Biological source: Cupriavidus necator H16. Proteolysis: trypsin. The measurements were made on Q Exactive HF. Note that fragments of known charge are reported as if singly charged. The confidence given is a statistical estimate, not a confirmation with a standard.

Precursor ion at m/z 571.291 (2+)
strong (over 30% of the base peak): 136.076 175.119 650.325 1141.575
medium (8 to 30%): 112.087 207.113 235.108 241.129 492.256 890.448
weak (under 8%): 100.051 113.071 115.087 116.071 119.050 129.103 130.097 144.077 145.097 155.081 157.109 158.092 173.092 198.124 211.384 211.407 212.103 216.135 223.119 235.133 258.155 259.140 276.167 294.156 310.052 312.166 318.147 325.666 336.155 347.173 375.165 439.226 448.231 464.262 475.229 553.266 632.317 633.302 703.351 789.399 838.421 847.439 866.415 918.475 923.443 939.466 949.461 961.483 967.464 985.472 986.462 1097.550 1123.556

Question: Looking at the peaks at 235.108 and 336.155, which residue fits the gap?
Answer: Measured gap 101.047 versus residue mass 101.048: a match to threonine (T).

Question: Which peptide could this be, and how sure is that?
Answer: YATRPGGYTR, 99%

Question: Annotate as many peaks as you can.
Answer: imm(R-NH3) (112.087); imm(Y) (136.076); int AT-CO (145.097); int PG (155.081); y1-H2O (157.109); y1-NH3 (158.092); int AT (173.092); y1 (175.119); a2 (207.113); int PGG (212.103); b2 (235.108); y2-H2O (258.155); y2-NH3 (259.140); y2 (276.167); b3-H2O (318.147); y6 2+ (325.666); b3 (336.155); int PGGY (375.165); y3 (439.226); a4 (464.262); b4-NH3 (475.229); b4 (492.256); y6-H2O (632.317); y6-NH3 (633.302); y6 (650.325); b7 (703.351); y7-NH3 (789.399); a8 (838.421); b8 (866.415); y8-NH3 (890.448); a9 (939.466); b9-H2O (949.461); y9-NH3 (961.483); b9 (967.464); p (1141.575)

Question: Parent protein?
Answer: Large ribosomal subunit protein bL17 (rplQ, Q0K646), residues 87 to 96.

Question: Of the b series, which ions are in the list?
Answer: b2, b3, b4, b7, b8 and b9.

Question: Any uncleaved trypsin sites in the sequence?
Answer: Zero.

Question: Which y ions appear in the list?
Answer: y1, y2, y3 and y6.